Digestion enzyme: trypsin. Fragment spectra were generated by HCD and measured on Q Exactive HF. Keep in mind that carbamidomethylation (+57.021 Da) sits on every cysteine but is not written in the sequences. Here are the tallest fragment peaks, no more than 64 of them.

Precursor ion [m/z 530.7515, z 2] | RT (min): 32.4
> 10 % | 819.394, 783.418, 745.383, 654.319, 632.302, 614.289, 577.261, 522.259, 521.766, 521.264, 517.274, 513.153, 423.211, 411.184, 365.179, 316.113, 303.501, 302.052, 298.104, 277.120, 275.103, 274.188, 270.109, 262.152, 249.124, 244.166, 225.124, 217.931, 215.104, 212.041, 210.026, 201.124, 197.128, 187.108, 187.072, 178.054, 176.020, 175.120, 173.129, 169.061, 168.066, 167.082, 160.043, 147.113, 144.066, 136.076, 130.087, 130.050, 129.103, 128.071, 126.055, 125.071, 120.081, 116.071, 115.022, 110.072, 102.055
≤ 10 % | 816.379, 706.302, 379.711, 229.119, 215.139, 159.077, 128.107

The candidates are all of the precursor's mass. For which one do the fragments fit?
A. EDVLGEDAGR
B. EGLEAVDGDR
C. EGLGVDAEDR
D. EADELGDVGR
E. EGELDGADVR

Answer: E, EGELDGADVR. b and y ions matched: 1 for A, 3 for B, 2 for C, 3 for D and 7 for E.

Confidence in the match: 0.99
Annotation: {"y6": 632.302, "y5": 517.274, "y2": 274.188, "y1": 175.120, "a1": 102.055, "y7": 745.383, "b3-H2O": 298.104, "b2-H2O": 169.061, "b3": 316.113, "b2": 187.072, "b4-H2O": 411.184, "y6-H2O": 614.289, "a2": 159.077}